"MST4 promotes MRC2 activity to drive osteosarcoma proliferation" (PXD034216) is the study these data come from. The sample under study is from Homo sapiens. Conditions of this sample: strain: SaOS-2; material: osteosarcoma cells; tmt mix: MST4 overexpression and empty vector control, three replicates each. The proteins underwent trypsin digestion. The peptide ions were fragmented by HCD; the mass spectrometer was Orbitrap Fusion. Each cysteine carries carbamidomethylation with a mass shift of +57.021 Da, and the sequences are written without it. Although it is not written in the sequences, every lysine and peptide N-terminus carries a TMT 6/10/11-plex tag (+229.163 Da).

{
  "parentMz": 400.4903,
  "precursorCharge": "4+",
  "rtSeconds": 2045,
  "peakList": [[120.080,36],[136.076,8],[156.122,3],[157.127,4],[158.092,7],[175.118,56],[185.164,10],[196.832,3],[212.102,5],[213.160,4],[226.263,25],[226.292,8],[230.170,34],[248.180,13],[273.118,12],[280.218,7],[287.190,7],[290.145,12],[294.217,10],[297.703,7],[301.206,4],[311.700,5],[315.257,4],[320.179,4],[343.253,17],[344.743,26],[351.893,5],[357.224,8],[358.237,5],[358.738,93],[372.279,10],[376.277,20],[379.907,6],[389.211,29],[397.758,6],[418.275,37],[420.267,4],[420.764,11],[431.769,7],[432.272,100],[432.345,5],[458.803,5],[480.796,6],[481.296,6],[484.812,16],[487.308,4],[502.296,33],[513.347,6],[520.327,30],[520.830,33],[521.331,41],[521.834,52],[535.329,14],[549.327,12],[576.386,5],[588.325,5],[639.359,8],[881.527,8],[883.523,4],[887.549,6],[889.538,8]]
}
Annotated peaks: 120.080 (imm. F) | 158.092 (y1-NH3) | 175.118 (y1) | 185.164 (int(LV-CO)) | 213.160 (int(LV)) | 230.170 (intact tag) | 273.118 (y2-NH3) | 290.145 (y2) | 294.217 (b1++) | 320.179 (y5++) | 358.738 (b2++) | 389.211 (y3) | 432.272 (b3++) | 480.796 (b4++) | 481.296 (b4++ isotope) | 502.296 (y4) | 549.327 (b5++) | 639.359 (y5)
Peptide: KEFPHLVDR, probability 0.99
Precursor mass error: -1.6 ppm
Bond coverage: 8 of 8
Observed mass: 1597.932 Da
Order not shown by the fragments: none